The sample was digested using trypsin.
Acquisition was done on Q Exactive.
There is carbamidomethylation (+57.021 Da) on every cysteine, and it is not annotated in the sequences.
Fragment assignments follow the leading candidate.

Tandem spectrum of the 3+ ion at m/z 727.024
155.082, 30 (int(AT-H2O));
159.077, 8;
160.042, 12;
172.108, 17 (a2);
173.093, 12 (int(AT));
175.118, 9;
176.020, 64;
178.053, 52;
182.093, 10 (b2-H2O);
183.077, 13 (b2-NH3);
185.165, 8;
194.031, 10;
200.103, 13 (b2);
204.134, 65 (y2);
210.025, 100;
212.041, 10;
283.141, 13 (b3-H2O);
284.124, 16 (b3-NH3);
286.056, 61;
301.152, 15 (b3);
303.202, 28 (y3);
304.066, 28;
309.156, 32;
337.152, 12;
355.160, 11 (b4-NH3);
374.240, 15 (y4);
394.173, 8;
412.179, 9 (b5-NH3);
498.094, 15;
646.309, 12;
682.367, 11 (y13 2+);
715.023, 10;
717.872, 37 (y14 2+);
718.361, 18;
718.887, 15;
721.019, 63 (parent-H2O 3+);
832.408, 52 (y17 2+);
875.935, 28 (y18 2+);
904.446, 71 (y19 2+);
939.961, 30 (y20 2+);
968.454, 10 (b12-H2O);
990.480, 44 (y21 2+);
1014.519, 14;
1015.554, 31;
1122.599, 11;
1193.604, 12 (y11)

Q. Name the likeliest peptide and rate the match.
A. QATAGSGGDAGLACDRFAVAVGK - near certain